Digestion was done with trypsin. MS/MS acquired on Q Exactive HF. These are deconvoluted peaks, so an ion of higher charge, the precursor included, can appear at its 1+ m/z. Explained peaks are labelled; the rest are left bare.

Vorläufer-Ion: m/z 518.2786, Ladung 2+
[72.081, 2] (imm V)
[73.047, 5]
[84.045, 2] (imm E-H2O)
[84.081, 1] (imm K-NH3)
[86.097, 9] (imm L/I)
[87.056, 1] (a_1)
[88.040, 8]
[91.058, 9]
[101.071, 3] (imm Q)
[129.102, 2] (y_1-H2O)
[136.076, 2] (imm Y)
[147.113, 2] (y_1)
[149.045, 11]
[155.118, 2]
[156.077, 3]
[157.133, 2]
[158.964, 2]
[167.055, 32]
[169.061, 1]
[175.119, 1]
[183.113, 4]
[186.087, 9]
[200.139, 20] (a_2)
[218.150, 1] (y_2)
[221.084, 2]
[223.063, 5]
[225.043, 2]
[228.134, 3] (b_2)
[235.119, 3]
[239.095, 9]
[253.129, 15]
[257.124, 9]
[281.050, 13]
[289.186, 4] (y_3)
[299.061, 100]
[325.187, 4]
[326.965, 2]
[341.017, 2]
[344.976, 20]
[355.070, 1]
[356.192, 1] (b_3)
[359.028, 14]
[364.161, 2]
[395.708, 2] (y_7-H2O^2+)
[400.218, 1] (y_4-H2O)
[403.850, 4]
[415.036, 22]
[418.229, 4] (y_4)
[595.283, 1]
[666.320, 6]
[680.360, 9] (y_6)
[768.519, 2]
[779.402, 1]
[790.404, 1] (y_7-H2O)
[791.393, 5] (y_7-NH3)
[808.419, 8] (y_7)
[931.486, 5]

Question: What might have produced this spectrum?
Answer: NLQYVEAAK
Chance of being right: 0.99

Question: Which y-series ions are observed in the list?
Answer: y1, y2, y3, y4, y6 and y7.

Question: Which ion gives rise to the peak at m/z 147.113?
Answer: The peak at m/z 147.113 is the ion y_1, which here means the last residue (K), charge 1+.